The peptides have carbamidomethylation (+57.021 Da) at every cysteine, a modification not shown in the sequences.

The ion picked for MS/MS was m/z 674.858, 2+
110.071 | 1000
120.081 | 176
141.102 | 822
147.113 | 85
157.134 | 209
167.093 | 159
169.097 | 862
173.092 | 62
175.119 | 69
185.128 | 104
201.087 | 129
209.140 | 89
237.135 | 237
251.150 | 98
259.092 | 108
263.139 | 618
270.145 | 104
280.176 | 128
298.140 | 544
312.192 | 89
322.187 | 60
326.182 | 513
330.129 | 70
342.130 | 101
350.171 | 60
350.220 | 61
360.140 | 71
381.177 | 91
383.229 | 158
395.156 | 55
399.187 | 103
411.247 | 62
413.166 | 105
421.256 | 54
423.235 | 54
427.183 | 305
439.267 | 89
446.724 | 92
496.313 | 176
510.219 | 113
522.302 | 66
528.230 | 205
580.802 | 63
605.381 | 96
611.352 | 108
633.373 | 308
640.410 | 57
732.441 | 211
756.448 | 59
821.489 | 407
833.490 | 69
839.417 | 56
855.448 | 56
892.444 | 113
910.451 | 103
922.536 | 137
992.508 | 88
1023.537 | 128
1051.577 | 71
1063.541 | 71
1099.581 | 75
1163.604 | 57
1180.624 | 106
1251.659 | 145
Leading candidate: PAEQ[Deamidated]TPLTALHVA (confident, 99%)
Molecular formula: C60H97N15O20 | Monoisotopic mass: 1347.7034 Da | Matched intensity: 77% | Cleavages seen: 10 of 12 | From protein: Aldehyde dehydrogenase 1A1 (ALDH1A1, P00352) | Position in protein: 194-206 | Measured neutral mass: 1347.701 Da
Explained peaks:
110.071 | 1000 <H immonium>
120.081 | 176 <none>
141.102 | 822 <a2>
147.113 | 85 <none>
157.134 | 209 <internal-AL-28>
167.093 | 159 <none>
169.097 | 862 <b2>
173.092 | 62 <internal-TA>
175.119 | 69 <none>
185.128 | 104 <internal-AL>
201.087 | 129 <internal-AE>
209.140 | 89 <internal-HV-28>
237.135 | 237 <internal-HV>
251.150 | 98 <internal-LH>
259.092 | 108 <internal-EQ[Deamidated]>
263.139 | 618 <none>
270.145 | 104 <a3>
280.176 | 128 <none>
298.140 | 544 <b3>
312.192 | 89 <internal-TPL>
322.187 | 60 <internal-ALH>
326.182 | 513 <y3>
330.129 | 70 <internal-AEQ[Deamidated]>
342.130 | 101 <internal-EQ[Deamidated]T-18>
350.171 | 60 <none>
350.220 | 61 <internal-LHV>
360.140 | 71 <internal-EQ[Deamidated]T>
381.177 | 91 <none>
383.229 | 158 <internal-PLTA>
395.156 | 55 <none>
399.187 | 103 <a4>
411.247 | 62 <y8^2+>
413.166 | 105 <none>
421.256 | 54 <y4-18>
423.235 | 54 <internal-TALH>
427.183 | 305 <b4>
439.267 | 89 <y4>
446.724 | 92 <none>
496.313 | 176 <internal-PLTAL>
510.219 | 113 <b5-18>
522.302 | 66 <none>
528.230 | 205 <b5>
580.802 | 63 <b11^2+>
605.381 | 96 <none>
611.352 | 108 <y6>
633.373 | 308 <internal-PLTALH>
640.410 | 57 <none>
732.441 | 211 <none>
756.448 | 59 <none>
821.489 | 407 <y8>
833.490 | 69 <none>
839.417 | 56 <b8>
855.448 | 56 <none>
892.444 | 113 <b9-18>
910.451 | 103 <b9>
922.536 | 137 <y9>
992.508 | 88 <none>
1023.537 | 128 <b10>
1051.577 | 71 <y10>
1063.541 | 71 <none>
1099.581 | 75 <none>
1163.604 | 57 <y11-17>
1180.624 | 106 <y11>
1251.659 | 145 <y12>

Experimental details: Organism of origin: Homo sapiens. Sample details: clinical group: histologically normal; time: adult; material: liver; extract: basic reversed-phase peptide fractionation; method: basic reversed-phase fractionation, LTQ Orbitrap Velos; fraction: 25. Fragmentation mode: HCD.